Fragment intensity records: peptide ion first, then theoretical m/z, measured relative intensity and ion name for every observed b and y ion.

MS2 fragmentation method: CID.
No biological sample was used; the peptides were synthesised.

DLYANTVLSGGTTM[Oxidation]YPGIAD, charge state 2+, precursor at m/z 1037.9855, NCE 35
318.166	1	y3
375.187	3	y4
392.182	3	b3
463.219	6	b4
472.240	66	y5
577.262	5	b5
635.304	55	y6
678.309	11	b6
777.378	30	b7
782.339	15	y7
883.387	24	y8
890.462	42	b8
977.494	33	b9
984.434	25	y9
1091.537	7	b11
1098.477	56	y11
1185.509	100	y12
1192.584	18	b12
1293.632	13	b13
1298.593	82	y13
1397.662	18	y14
1440.667	41	b14
1498.709	7	y15
1603.731	45	b15
1612.752	6	y16
1683.789	3	y17
1700.784	2	b16
1757.805	3	b17
1846.853	2	y18
1870.889	1	b18

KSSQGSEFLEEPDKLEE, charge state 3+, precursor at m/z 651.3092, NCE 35
216.116	1	b4++
216.134	1	b2
259.645	2	y4++
277.103	5	y2
288.143	1	b6++
303.166	1	b3
317.158	1	y5++
365.685	7	y6++
390.187	2	y3
426.198	3	b8++
430.206	6	y7++
431.225	2	b4
488.246	3	b5
494.727	3	y8++
518.282	4	y4
547.262	8	b10++
551.269	3	y9++
575.278	4	b6
611.783	30	b11++
624.803	8	y10++
633.309	45	y5
660.309	2	b12++
689.325	1	y11++
704.321	3	b7
717.823	3	b13++
730.362	17	y6
761.351	3	y13++
781.870	8	b14++
825.381	4	y14++
838.412	75	b15++
851.389	3	b8
859.404	6	y7
902.934	100	b16++
912.413	25	y16++
964.473	3	b9
988.447	2	y8
1093.516	1	b10
1101.531	1	y9
1222.559	3	b11
1675.817	1	b15

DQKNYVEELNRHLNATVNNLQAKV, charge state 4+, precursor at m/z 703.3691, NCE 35
223.142	1	y4++
244.093	4	b2
246.181	7	y2
317.218	8	y3
325.151	1	b5++
372.188	1	b3
393.727	3	y7++
439.206	2	b7++
443.261	3	y8++
445.277	9	y4
463.897	1	b11+++
474.600	1	y13+++
486.231	2	b4
493.785	2	y9++
503.727	3	b8++
509.583	5	b12+++
529.304	1	y10++
547.278	15	b13+++
558.361	12	y5
560.269	2	b9++
564.648	5	y15+++
585.292	56	b14+++
586.325	11	y11++
602.343	4	y16+++
608.971	1	b15+++
617.291	4	b10++
642.654	27	b16+++
642.867	41	y12++
645.357	8	y17+++
649.294	7	b5
672.404	17	y6
675.676	26	b17+++
688.371	9	y18+++
695.341	12	b11++
711.397	1	y13++
713.691	21	b18+++
748.362	4	b6
751.705	29	b19+++
763.871	42	b12++
786.447	70	y7
789.400	45	b20+++
789.447	45	y14++
813.763	30	y21+++
820.413	30	b13++
832.086	23	b21+++
846.469	20	y15++
856.461	100	y22+++
877.405	12	b7
877.434	12	b14++
885.515	33	y8
899.147	11	y23+++
903.011	8	y16++
912.953	18	b15++
963.477	14	b16++
967.532	9	y17++
986.563	20	y9
1006.448	7	b8
1013.011	13	b17++
1032.053	15	y18++
1057.600	9	y10
1070.032	5	b18++
1119.532	3	b9
1127.054	13	b19++
1163.119	2	y20++
1171.643	6	y11
1183.596	9	b20++
1220.141	2	y21++
1233.575	1	b10
1247.625	1	b21++
1283.144	2	b22++
1284.188	1	y22++
1284.727	1	y12
1389.676	1	b11

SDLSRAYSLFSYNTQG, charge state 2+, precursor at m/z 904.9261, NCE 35
305.146	4	y3
316.150	1	b3
403.182	1	b4
419.188	9	y4
497.254	1	b9++
559.283	7	b5
570.788	1	b10++
582.252	8	y5
614.304	1	b11++
630.321	9	b6
669.284	33	y6
703.839	1	y12++
747.355	4	y13++
752.857	3	b13++
793.384	43	b7
803.381	20	b14++
803.897	20	y14++
816.352	44	y7
861.410	4	y15++
867.410	29	b15++
880.416	17	b8
929.436	10	y8
993.500	72	b9
1016.468	23	y9
1140.568	100	b10
1179.532	6	y10
1227.600	22	b11
1250.569	3	y11
1390.664	35	b12
1406.670	2	y12
1493.702	1	y13
1504.707	9	b13
1605.754	8	b14
1606.786	9	y14